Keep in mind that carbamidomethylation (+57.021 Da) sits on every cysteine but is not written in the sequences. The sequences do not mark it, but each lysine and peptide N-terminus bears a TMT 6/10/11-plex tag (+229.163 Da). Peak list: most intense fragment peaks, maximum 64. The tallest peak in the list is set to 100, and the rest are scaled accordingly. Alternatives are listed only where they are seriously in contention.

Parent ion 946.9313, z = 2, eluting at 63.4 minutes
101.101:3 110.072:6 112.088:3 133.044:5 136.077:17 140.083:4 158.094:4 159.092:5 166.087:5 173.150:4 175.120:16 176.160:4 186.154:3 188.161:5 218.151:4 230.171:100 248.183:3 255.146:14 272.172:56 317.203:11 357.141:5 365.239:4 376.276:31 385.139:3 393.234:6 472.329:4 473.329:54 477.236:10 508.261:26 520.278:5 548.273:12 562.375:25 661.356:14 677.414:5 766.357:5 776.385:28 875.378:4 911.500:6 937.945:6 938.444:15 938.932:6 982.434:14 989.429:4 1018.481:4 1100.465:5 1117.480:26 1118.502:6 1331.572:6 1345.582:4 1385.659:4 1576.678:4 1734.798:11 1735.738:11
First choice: SCALDQNCQWEPR, probability 0.99
Modifications: only the fixed ones
Theoretical neutral mass: 1891.8508 Da
Error: -1.5 ppm
Share of listed intensity explained: 52%
Cleavages seen: 9 of 12
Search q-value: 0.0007
From protein: Attractin (ATRN, A0ABI7Y719)
Location: 753-765
Order not shown by the fragments: C8-E11
Annotation:
112.088,immonium R-NH3
133.044,immonium C(cam)
158.094,y1-NH3
159.092,immonium W
175.120,y1
230.171,cleaved tag
255.146,y2-NH3
272.172,y2
317.203,b1
477.236,b2
520.278,a3
548.273,b3
661.356,b4
776.385,b5
875.378,y6
989.429,y7
1018.481,b7
1100.465,y8-NH3
1117.480,y8
1345.582,y10
1576.678,y12

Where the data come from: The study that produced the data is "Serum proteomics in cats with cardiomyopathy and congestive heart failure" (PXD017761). Derived from Felis catus. Recorded for this sample: material: serum. The digesting enzyme was trypsin. Source instrument: Q Exactive.